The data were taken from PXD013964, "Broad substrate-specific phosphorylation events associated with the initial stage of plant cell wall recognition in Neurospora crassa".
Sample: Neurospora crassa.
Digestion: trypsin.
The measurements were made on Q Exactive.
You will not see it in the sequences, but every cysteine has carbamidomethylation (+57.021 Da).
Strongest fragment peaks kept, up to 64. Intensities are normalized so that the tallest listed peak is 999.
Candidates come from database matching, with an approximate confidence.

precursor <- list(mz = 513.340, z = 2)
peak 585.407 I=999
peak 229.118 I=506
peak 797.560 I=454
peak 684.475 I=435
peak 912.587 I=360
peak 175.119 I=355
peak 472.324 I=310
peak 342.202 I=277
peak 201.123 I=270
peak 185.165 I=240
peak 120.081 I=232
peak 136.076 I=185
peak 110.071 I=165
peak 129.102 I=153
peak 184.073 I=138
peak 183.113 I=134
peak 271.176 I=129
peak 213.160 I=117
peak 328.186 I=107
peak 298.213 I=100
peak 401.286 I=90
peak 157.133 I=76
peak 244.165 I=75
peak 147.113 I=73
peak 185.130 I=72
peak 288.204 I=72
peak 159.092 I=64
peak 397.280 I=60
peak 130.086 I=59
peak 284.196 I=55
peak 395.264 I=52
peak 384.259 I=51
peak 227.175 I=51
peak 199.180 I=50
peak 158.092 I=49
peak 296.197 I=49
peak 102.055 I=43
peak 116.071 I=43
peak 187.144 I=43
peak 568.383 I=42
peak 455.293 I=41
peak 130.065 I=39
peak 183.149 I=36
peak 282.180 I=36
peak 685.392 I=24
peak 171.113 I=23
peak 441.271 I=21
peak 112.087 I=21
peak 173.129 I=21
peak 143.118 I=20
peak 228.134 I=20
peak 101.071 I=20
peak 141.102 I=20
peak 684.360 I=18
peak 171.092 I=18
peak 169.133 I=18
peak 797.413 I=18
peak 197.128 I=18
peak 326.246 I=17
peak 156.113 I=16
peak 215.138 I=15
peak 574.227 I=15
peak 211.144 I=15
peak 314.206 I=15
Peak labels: 175.119 (y1+ +R), 288.204 (y2+ +I), 401.286 (y3+ +L), 472.324 (y4+ +A), 585.407 (y5+ +L), 684.475 (y6+ +V), 797.560 (y7+ +L), 912.587 (y8+ +D), 229.118 (b2+ +ID), 342.202 (b3+ +L), 441.271 (b4+ +V), 158.092 (y1-NH3+), 271.176 (y2-NH3+), 384.259 (y3-NH3+), 455.293 (y4-NH3+), 568.383 (y5-NH3+), 201.123 (a2+), 314.206 (a3+), 157.133 (LA-CO internal), 185.130 (LA internal), 185.165 (LV-CO internal), 199.180 (LI-CO internal), 213.160 (LV internal), 227.175 (LI internal), 284.196 (VLA internal), 298.213 (LAL internal), 326.246 (LVL internal), 328.186 (DLV internal), 397.280 (LVLA internal), 112.087 (imm. R-NH3)
First choice: IDLVLALIR (99%)
Modifications: none
Formula: C48H88N12O12
Calculated monoisotopic mass: 1024.6645 Da
Cleavages seen: 8 of 8
Species: Neurospora crassa
Precursor neutral mass: 1024.665 Da
Order not fixed by the main ion series: none